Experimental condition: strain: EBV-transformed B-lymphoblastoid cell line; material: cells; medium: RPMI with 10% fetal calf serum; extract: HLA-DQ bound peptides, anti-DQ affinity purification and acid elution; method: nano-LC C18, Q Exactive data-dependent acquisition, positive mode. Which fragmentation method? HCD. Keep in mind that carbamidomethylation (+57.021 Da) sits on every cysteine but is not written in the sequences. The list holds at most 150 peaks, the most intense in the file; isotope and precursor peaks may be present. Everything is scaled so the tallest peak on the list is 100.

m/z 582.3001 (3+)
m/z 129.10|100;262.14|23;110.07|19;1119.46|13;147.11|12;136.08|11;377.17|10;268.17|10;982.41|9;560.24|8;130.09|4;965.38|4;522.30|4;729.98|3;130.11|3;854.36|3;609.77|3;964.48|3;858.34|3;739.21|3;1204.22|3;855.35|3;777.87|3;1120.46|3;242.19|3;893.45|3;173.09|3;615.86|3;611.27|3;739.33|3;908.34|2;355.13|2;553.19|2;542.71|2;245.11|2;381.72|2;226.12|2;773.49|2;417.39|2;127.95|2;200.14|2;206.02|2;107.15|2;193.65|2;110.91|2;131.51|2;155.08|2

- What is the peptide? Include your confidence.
  #1 IKATIVHQDQAYDDK - high, 99%

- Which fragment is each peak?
  - immonium H, 110.07
- y1-H2O+, 129.10
- y1-NH3+, 130.09
- y1-H2O+ 13C, 130.11
- immonium Y, 136.08
- y1+, 147.11
- int(AT-H2O), 155.08
- int(AT), 173.09
- int(KA), 200.14
- b2+, 242.19
- y2-NH3+, 245.11
- y2+, 262.14
- y3+, 377.17
- y9++, 560.24
- y10++, 609.77
- y5+, 611.27
- y6+, 739.33
- y7+, 854.36
- y8-NH3+, 965.38
- y8+, 982.41
- y9+, 1119.46
- y9+ 13C, 1120.46

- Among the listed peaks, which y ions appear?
  y1, y2, y3, y5, y6, y7, y8, y9 and y10.